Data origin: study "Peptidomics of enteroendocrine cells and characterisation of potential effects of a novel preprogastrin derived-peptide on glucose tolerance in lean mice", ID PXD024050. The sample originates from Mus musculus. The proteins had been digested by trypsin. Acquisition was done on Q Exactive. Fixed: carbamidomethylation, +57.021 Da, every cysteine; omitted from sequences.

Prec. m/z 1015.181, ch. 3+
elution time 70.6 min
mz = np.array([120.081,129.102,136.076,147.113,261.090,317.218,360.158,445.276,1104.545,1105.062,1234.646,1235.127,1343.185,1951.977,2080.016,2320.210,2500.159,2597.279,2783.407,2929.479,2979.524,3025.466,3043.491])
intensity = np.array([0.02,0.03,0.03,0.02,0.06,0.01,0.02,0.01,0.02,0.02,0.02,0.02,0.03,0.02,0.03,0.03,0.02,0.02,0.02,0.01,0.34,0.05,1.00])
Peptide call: (+42.01)-AM(+15.99)VSEFLKQARFLENQEQEYVQAVK
Confidence in the match: fairly high
Mods: acetylation on the N-terminus and oxidation on M2 | Elemental formula: C135H211N35O43S | Calculated mass: 3042.5121 Da | Intensity explained: 18% | Protein match: Annexin A1 (Anxa1, P10107) | Species: Mus musculus | Observed mass: 3042.521 Da
Peak labels:
m/z 120.08: imm(F)
m/z 129.10: y1-H2O
m/z 136.08: imm(Y)
m/z 147.11: y1
m/z 261.09: b2
m/z 317.22: y3
m/z 360.16: b3
m/z 445.28: y4
m/z 1104.55: b18++
m/z 1234.65: y20++
m/z 1951.98: y16
m/z 2080.02: b17
m/z 2500.16: b20
m/z 2783.41: y23